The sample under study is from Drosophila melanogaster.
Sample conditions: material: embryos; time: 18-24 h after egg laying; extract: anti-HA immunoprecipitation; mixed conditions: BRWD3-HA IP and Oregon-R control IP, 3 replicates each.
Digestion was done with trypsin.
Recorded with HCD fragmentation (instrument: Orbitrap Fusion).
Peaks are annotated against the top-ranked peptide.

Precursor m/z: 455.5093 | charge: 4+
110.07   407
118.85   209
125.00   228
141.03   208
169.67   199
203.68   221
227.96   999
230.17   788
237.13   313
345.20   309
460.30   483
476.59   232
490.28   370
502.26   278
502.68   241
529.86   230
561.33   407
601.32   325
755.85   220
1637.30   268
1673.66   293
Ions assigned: 460.30 -> y4²⁺; 561.33 -> y6²⁺ +SD; 345.20 -> b1 +(+229.16)-D; 601.32 -> b3 +QQ; 230.17 -> intact tag
Sequences that fit:
* (+229.16)-DQQPSDK(+229.16)DAK(+229.16)	good
Mods: a TMT 6/10/11-plex tag on the N-terminus, a TMT 6/10/11-plex tag on K7 and a TMT 6/10/11-plex tag on K10
Formula: C69[13C]12H134N17[15N]3O26
Theoretical neutral mass: 1818.0092 Da
Mass error: -0.6 ppm
Bonds covered: 4 of 9
Protein: GM13065p (CG12288, Q8MSG1)
Protein positions: 250-259
Taxon: Drosophila melanogaster
Observed mass: 1818.008 Da
Residues whose order the peaks leave open: S5-D6, K7-K10